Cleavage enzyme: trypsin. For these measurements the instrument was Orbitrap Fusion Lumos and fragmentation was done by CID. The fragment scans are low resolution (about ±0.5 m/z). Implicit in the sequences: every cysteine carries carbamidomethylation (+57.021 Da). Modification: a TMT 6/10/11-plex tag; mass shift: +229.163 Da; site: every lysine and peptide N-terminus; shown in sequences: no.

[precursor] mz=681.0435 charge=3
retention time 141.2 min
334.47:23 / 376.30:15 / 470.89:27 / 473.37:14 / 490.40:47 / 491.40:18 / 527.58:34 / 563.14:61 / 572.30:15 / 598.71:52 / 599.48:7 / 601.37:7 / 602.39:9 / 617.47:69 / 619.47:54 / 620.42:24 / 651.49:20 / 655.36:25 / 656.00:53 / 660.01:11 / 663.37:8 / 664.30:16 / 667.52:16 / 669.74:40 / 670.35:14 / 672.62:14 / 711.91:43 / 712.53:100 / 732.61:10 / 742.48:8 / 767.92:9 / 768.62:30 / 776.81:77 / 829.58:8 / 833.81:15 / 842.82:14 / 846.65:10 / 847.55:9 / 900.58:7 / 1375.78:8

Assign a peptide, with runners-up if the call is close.
HMEALEIAANLENK, secure

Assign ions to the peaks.
776.81	b(12)++
563.14	b(8)++
619.47	y(3)+
598.71	b(9)++
490.40	y(2)+
711.91	b(11)++
527.58	b(7)++
470.89	b(6)++
655.36	b(10)++
620.42	y(3)+ iso1
491.40	y(2)+ iso1
833.81	b(13)++
376.30	y(1)+
473.37	y(2)-NH3+
672.62	y(10)++
670.35	a(4)+
846.65	y(5)+
732.61	y(4)+
602.39	y(3)-NH3+
663.37	y(10)-H2O++
900.58	y(6)-NH3+
601.37	y(3)-H2O+

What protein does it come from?
Uncharacterized protein C8orf76 (C8orf76, Q96K31), residues 109 to 122 (shared; other genes: 1).

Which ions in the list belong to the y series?
y1, y2, y3, y4, y5 and y10.

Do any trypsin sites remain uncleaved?
The peptide contains none.